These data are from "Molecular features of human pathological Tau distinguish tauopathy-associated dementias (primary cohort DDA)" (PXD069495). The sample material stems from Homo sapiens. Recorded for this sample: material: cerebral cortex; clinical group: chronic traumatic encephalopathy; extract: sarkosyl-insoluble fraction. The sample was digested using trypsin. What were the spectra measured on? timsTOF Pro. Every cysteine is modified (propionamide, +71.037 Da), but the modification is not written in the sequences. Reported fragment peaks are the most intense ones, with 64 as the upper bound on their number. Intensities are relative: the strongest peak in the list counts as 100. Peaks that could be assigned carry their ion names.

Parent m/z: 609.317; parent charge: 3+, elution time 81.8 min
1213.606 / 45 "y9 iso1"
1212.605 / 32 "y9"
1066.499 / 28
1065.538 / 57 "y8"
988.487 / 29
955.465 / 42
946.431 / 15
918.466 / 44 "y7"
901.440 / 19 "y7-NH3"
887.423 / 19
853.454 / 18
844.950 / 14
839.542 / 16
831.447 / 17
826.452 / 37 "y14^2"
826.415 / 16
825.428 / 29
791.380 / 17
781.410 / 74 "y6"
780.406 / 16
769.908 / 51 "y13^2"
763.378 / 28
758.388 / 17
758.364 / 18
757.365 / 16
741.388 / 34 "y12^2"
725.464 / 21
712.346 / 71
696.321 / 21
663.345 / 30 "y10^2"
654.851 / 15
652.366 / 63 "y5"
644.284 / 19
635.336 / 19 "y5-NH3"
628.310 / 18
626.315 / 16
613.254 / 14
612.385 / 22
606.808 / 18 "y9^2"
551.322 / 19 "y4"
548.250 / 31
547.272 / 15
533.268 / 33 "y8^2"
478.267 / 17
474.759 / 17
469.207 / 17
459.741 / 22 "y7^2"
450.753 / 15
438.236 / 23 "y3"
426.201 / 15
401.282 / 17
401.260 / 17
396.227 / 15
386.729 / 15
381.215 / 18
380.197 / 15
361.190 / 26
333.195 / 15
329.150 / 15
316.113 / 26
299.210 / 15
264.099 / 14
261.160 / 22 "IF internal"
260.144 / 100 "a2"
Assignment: CIGGVIFFHETLYQK
Reliability: very high
Modifications: only the fixed ones
Formula: C86H128N20O22S
Monoisotopic mass: 1824.9233 Da
Backbone bonds with an ion: 11 of 14
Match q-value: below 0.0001
From protein: Fructose-bisphosphate aldolase C (ALDOC, P09972)
Position in protein: 73-87
Residues the ladder does not order: G4-V5, Y13-K15